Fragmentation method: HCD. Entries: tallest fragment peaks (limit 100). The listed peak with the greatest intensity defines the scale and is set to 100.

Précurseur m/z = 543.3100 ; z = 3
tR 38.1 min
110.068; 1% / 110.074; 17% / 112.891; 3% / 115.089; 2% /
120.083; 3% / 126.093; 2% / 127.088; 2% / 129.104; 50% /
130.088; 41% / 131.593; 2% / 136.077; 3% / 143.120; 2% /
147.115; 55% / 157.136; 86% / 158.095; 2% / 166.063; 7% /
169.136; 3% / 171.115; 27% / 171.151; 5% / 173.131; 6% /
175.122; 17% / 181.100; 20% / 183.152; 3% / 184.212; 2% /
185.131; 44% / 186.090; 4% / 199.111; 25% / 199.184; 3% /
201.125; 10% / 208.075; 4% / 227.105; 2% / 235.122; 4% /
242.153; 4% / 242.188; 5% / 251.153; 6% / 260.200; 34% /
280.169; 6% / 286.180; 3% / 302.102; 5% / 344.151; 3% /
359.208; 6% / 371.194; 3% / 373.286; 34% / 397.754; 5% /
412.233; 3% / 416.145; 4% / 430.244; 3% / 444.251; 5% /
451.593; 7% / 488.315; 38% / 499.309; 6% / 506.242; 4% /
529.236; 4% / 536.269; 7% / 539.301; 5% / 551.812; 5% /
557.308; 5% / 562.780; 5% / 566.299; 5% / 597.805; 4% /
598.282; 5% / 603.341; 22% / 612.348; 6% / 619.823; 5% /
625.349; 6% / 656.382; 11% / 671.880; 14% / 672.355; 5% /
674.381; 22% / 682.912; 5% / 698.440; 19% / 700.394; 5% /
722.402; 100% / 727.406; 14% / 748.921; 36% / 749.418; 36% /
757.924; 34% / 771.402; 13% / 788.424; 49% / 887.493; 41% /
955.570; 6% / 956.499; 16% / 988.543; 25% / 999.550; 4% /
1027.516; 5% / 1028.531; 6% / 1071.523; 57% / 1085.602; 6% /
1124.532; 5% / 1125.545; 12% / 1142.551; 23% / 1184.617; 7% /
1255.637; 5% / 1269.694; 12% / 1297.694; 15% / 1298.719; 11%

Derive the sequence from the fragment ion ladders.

Precursor: m/z 543.3100; charge: 3+; neutral mass: 1626.908 Da.

For the y series, read from the C-terminus and start from water plus a proton (19.018):
y1 147.115: +128.097 = K
y2 260.200: +113.085 = L/I
y3 373.286: +113.086 = L/I
y4 488.315: +115.029 = D
y5 603.341: +115.026 = D
y6 674.381: +71.040 = A
y7 788.424: +114.043 = N
y8 887.493: +99.069 = V
y9 988.543: +101.050 = T
y10 1085.602: +97.059 = P
Intact peptide (MH+) less the final y ion: 542.31 = a gap that this step does not resolve

With a proton (1.007) as the starting point, the b ladder from the N-terminus reads:
b2 185.131: +184.124 = a gap that fits A + L/I (order open)
b3 286.180: +101.049 = T
b 1255.637: +969.457 = a gap that this step does not resolve
End of the b ladder to MH+ - H2O: 354.27 = a gap that this step does not resolve

The complement of y 1085.602 lies 257.14 from b 286.180: a gap that fits E + K, or R + T (order open)

Reading, N- to C-terminus: <184.124>T<257.14>PTVNADDLLK (unresolved stretches are given as masses). Each L may be isoleucine.

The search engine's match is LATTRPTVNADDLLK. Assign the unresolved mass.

LA weighs 184.121, for the gap of 184.124.
TR weighs 257.149, for the gap of 257.14.
The peptide's calculated mass is 1626.894 Da.

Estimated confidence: 0.99
Marked peaks: 129.10 -> y1-H2O; 130.09 -> y1-NH3; 147.12 -> y1; 157.14 -> a2; 158.10 -> int. NA-CO; 171.12 -> int. PT-CO; 173.13 -> int. TV-CO; 181.10 -> int. PT-H2O; 185.13 -> b2; 186.09 -> int. NA; 199.11 -> int. PT; 201.13 -> int. TV; 242.19 -> y2-H2O; 260.20 -> y2; 286.18 -> b3; 302.10 -> int. ADD; 344.15 -> int. DDL; 359.21 -> int. TTR; 373.29 -> y3; 416.15 -> int. NADD; 430.24 -> int. ATTR; 444.25 -> y8(2+); 488.32 -> y4; 603.34 -> y5; 612.35 -> y11-H2O(2+); 671.88 -> y12(2+); 674.38 -> y6; 722.40 -> y13(2+); 748.92 -> y14-H2O(2+); 749.42 -> y14-H2O(2+) M+1; 757.92 -> y14(2+); 771.40 -> y7-NH3; 788.42 -> y7; 887.49 -> y8; 988.54 -> y9; 1085.60 -> y10; 1255.64 -> b12